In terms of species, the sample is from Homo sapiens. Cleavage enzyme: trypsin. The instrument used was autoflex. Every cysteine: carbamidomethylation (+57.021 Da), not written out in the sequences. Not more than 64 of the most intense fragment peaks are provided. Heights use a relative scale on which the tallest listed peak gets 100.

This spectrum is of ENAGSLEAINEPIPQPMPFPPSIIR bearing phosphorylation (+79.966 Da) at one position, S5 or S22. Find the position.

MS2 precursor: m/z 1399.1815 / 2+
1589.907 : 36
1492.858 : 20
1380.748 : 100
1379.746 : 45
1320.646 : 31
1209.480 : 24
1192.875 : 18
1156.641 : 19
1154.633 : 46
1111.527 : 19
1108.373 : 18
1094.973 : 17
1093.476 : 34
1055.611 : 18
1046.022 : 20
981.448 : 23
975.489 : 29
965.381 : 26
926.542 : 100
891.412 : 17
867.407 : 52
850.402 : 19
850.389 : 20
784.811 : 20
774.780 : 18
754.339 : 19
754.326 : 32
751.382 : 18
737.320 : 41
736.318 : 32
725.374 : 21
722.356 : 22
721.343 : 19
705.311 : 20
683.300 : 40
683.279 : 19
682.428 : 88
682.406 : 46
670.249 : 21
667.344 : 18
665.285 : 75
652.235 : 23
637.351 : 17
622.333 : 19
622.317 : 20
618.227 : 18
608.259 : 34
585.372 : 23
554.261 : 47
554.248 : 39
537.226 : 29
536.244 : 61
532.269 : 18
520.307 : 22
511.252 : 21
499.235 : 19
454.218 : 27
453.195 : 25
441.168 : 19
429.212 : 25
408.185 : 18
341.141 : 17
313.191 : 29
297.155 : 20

The signal assigned to y6 at 682.428, y8 at 926.542 and y10 at 1154.633 is compatible with S5 and not with S22. The site is S5, that is, ENAGS[+79.9663]LEAINEPIPQPMPFPPSIIR.

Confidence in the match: secure, 99%
Fragment assignments: {"internal FPPS": 429.21, "b5-H3PO4": 441.17, "b6-H3PO4": 554.26, "y5": 585.37, "b6": 652.24, "y6": 682.43, "b7-H3PO4": 683.30, "b8-H3PO4": 754.34, "b9-H3PO4": 867.41, "y8": 926.54, "b9": 965.38, "b10-H3PO4": 981.45, "y10": 1154.63, "b13-H3PO4": 1320.65, "y12": 1379.75, "y13": 1492.86, "y14": 1589.91}